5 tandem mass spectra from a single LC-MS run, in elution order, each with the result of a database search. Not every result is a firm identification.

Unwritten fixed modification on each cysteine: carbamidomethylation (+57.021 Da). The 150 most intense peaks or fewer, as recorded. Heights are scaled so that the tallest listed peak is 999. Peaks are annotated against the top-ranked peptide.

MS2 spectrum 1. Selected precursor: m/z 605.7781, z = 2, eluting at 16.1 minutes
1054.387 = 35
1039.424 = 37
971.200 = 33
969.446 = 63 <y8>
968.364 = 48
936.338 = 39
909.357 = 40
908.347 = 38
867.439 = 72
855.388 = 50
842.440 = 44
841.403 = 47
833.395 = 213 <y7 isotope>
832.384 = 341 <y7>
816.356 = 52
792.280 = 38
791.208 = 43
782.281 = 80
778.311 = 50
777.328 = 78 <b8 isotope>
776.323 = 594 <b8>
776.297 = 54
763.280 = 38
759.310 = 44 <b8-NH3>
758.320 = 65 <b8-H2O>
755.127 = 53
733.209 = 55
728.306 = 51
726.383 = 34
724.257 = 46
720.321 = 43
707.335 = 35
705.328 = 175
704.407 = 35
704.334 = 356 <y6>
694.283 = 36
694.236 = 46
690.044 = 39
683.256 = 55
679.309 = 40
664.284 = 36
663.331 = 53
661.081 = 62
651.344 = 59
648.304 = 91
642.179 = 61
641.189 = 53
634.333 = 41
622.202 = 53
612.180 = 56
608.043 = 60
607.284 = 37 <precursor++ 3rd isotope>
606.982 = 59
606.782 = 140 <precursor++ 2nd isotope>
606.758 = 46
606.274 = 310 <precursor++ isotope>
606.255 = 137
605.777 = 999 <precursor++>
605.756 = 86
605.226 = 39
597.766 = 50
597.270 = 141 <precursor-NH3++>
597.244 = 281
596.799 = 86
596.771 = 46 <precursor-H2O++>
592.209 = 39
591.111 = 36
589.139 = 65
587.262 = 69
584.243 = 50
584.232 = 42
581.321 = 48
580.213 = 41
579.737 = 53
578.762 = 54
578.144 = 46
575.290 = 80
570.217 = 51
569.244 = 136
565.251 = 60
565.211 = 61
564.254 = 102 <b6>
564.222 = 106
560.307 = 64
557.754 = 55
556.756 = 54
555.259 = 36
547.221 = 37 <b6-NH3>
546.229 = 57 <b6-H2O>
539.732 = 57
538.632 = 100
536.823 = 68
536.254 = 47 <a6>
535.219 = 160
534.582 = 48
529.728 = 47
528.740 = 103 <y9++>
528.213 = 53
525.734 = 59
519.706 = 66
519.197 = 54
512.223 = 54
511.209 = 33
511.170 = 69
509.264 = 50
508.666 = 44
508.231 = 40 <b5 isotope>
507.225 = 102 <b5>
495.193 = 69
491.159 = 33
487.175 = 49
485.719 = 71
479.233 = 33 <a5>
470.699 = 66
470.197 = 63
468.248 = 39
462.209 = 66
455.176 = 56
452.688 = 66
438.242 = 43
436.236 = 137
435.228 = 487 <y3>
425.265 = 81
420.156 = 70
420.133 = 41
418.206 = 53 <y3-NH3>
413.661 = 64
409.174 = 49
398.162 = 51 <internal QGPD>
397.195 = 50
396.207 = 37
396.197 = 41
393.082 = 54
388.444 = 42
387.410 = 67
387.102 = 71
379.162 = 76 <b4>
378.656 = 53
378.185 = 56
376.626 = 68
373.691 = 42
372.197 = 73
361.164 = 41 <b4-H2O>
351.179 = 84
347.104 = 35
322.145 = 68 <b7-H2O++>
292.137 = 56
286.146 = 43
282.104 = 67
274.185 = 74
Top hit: PGSHQGPDPYR
Posterior probability: 0.99
PTMs: none; Formula: C52H75N17O17; Theoretical neutral mass: 1209.5527 Da; Share of listed intensity explained: 39%; Observed mass: 1209.542 Da

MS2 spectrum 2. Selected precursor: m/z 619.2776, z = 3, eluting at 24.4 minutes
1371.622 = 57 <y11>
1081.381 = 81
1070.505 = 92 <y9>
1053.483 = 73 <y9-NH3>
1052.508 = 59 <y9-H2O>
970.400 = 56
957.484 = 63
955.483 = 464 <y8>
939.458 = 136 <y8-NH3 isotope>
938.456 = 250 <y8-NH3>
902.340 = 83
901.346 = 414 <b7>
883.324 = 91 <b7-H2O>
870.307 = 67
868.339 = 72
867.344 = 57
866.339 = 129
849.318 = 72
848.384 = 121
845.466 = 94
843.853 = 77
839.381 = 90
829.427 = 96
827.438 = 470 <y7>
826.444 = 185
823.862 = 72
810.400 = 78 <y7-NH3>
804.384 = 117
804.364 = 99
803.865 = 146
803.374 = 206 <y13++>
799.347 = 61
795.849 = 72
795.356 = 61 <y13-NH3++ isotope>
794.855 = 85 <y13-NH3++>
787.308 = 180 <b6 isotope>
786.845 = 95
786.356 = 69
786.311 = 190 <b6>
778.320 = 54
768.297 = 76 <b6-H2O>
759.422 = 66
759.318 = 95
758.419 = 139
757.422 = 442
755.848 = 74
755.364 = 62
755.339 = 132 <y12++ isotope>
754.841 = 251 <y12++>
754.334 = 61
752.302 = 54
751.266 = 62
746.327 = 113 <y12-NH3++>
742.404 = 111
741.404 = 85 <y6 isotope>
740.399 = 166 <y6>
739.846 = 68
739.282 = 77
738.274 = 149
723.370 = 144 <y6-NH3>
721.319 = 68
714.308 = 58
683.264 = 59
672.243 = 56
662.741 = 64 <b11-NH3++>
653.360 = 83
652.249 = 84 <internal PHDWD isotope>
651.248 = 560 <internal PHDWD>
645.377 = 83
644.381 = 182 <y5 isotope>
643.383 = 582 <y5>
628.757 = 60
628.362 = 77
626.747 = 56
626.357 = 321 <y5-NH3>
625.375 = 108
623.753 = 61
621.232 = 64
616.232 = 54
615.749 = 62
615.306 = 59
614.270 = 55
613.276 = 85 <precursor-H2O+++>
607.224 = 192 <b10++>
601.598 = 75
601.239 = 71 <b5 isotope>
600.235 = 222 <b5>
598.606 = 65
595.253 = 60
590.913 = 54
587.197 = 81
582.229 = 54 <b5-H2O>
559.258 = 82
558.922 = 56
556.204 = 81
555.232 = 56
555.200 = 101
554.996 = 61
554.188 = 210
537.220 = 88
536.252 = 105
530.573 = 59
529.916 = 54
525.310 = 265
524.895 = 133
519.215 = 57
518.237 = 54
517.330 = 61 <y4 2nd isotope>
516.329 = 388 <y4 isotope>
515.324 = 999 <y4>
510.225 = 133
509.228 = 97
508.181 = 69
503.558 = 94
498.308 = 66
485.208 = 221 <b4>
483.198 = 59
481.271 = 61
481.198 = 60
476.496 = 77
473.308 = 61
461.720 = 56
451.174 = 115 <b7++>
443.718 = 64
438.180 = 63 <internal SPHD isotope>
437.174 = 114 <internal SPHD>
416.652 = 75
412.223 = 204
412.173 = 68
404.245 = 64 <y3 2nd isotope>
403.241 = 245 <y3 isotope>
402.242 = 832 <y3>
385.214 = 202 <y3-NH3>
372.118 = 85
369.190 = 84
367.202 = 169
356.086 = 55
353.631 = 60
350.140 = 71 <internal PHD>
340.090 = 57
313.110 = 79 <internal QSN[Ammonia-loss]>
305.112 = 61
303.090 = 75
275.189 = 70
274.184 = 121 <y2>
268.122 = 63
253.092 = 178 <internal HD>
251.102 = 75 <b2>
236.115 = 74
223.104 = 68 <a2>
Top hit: YSPHDWDQSN[Ammonia-loss]QLQVR
Posterior probability: 0.65
Observed mass: 1854.811 Da

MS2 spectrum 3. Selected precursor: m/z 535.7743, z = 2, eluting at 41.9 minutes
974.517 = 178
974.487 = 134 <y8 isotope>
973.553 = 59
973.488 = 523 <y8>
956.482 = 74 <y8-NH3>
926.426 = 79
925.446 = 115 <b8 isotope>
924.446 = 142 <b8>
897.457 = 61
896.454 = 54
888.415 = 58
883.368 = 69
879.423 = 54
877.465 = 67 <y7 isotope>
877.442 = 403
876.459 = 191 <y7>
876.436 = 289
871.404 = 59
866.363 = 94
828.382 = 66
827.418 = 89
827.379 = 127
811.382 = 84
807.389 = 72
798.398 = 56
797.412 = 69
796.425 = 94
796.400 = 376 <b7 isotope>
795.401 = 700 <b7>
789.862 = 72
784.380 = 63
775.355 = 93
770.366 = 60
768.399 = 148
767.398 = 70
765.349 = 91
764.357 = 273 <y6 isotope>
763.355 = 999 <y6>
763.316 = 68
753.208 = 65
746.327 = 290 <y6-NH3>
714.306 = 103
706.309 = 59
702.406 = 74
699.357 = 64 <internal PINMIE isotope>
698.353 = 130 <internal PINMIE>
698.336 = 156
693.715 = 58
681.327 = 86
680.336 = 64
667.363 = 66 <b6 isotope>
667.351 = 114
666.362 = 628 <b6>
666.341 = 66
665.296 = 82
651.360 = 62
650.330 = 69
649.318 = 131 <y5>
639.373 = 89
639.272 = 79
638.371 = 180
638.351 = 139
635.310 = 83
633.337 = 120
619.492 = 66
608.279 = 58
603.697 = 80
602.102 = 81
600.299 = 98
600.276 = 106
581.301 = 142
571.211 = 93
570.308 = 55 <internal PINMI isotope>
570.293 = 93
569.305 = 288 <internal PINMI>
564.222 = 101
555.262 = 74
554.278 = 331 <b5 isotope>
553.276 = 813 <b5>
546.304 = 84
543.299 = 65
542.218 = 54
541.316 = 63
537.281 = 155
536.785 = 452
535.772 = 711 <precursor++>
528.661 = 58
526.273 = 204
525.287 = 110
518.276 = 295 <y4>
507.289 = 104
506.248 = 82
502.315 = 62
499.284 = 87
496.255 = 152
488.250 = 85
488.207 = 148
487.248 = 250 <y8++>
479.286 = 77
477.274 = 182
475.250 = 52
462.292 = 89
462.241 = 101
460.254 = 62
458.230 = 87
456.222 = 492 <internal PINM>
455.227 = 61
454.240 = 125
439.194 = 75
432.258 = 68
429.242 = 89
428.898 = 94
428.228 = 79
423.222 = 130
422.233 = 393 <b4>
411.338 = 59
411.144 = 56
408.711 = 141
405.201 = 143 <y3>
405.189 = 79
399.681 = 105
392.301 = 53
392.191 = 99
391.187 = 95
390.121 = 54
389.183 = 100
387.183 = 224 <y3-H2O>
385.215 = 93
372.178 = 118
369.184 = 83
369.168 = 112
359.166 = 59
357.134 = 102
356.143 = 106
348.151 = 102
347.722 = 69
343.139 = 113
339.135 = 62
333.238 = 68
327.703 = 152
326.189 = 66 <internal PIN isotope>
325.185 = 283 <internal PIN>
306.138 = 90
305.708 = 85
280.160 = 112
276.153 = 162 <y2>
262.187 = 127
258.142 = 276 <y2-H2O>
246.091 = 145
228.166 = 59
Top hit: PPINMIEEK
Posterior probability: 0.99
PTMs: none; Formula: C47H79N11O15S; Theoretical neutral mass: 1069.5478 Da; Share of listed intensity explained: 46%; Observed mass: 1069.534 Da

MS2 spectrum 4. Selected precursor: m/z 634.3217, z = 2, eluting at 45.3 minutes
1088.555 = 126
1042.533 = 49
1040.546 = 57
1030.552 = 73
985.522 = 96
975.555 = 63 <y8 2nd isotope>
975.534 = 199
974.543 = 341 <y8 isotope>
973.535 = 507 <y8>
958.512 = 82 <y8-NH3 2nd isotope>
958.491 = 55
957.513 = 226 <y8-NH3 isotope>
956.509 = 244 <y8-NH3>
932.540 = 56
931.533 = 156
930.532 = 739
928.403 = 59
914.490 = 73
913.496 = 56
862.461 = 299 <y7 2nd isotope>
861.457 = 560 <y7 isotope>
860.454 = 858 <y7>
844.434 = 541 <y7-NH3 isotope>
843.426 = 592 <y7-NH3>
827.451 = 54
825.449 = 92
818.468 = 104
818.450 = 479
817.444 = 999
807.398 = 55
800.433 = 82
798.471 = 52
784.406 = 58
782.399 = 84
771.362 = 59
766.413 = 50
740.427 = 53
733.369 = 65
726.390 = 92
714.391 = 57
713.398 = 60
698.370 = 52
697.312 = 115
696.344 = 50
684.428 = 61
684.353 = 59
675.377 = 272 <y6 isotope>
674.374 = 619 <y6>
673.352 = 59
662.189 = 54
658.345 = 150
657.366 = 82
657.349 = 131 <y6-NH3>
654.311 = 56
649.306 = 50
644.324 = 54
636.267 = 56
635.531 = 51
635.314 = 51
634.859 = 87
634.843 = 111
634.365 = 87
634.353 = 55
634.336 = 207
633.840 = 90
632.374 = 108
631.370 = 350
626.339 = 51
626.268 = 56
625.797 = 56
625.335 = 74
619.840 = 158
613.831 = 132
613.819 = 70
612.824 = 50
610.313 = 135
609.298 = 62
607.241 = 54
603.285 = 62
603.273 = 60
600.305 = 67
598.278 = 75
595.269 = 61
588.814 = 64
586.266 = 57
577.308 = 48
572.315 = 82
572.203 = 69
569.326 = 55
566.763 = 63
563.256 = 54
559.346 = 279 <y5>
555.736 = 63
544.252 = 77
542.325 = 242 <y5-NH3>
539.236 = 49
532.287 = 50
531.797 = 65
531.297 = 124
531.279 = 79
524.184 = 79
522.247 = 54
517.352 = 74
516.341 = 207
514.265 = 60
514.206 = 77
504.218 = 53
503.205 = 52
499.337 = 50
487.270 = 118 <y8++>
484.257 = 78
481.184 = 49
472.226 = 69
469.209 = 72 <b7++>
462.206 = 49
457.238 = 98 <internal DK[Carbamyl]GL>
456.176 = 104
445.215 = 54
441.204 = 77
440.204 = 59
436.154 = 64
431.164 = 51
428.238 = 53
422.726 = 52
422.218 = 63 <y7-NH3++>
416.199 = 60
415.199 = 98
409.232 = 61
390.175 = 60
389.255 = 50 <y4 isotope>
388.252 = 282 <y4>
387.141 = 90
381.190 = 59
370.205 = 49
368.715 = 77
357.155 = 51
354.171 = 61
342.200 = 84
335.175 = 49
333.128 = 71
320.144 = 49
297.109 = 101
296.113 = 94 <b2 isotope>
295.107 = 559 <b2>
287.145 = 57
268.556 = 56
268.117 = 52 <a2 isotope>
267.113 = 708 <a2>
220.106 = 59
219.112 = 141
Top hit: YMIWDK[Carbamyl]GLAK
Posterior probability: 0.90
PTMs: carbamylation on K6; Formula: C59H90N14O15S; Theoretical neutral mass: 1266.6431 Da; Share of listed intensity explained: 41%; Observed mass: 1266.629 Da

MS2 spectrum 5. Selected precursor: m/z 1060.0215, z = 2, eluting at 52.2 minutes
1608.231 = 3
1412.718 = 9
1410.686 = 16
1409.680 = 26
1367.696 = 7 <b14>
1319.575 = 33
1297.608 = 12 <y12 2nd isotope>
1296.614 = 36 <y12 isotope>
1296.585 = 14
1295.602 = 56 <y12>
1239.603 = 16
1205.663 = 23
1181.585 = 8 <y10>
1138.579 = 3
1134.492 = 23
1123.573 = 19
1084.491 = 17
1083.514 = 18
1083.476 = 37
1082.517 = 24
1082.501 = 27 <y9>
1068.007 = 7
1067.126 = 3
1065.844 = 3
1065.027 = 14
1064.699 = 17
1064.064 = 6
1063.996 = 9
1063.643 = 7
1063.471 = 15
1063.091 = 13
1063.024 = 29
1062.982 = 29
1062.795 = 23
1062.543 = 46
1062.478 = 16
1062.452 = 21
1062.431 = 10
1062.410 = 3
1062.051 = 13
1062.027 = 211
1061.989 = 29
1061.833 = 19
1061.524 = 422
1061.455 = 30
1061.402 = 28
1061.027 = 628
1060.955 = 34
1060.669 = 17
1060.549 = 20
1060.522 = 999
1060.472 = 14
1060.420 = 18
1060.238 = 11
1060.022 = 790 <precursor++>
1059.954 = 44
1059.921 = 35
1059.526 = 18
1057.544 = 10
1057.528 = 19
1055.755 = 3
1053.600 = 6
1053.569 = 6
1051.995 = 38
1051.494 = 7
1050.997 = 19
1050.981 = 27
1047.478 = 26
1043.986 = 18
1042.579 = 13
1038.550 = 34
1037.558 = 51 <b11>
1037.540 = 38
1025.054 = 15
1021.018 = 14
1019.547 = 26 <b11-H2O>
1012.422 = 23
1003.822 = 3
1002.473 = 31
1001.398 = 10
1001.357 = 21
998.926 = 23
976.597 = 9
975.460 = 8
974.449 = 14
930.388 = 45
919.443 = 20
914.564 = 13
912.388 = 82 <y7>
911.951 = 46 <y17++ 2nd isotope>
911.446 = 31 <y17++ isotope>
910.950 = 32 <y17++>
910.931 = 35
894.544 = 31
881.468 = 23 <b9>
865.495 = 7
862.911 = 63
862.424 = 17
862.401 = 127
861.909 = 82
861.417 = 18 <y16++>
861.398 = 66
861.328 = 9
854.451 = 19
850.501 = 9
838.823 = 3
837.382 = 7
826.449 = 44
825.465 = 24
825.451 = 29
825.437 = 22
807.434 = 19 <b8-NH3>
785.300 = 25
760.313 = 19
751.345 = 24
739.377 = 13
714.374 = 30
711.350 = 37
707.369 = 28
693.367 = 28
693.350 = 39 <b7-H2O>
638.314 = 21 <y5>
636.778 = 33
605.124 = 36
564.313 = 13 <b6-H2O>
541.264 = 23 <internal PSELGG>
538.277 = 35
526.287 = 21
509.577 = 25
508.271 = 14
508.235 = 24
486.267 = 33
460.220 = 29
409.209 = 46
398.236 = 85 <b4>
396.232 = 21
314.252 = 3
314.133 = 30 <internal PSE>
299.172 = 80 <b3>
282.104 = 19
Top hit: GLQVPSELGGVGLCNTQYAR
Posterior probability: 0.90
PTMs: only the fixed ones; Formula: C90H147N27O30S; Theoretical neutral mass: 2118.0528 Da; Share of listed intensity explained: 25%; Observed mass: 2118.028 Da

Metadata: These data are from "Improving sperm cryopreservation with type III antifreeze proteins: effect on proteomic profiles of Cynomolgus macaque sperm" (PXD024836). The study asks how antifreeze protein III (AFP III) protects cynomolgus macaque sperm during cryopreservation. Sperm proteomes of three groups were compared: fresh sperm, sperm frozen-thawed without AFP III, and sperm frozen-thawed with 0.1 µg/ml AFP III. Experimental condition: organism: Macaca fascicularis; material: sperm. Proteolysis was carried out with trypsin. Spectra were acquired on timsTOF Pro.